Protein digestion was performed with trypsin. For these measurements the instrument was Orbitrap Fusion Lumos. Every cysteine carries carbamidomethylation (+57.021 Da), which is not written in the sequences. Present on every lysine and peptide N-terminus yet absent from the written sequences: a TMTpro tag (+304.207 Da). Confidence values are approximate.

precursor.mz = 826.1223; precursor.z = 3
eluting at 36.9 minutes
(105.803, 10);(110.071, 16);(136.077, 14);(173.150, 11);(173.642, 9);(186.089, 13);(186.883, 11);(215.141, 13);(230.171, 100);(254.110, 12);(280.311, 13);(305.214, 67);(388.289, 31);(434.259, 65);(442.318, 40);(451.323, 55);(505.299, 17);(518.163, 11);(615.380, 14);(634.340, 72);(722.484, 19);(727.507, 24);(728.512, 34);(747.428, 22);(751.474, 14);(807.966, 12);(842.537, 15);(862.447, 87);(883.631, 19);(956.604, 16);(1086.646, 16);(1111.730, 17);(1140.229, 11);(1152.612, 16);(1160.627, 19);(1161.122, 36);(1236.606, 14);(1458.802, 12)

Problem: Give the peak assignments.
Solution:
451.323: y1 +K
883.631: y2 +K
442.318: y2^2
1111.730: y4 +LD
807.966: y8^2
434.259: b1 +E
505.299: b2 +A
634.340: b3 +E
747.428: b4 +L
862.447: b5 +D
1236.606: b8 +MNE
305.214: whole tag

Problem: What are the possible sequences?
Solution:
  EAELDMNEELDKK | almost certain, 99%

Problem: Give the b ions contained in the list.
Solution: b1, b2, b3, b4, b5 and b8.

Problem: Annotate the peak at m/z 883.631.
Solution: The peak at m/z 883.631 is assigned to y2, which represents the last 2 residues (KK), charge 1+.

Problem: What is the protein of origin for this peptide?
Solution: Platelet-activating factor acetylhydrolase IB subunit beta (Pafah1b1, P63005), residues 34 to 46.

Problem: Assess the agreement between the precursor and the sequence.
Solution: Calculated m/z 826.1189 implies an error of +4.1 ppm.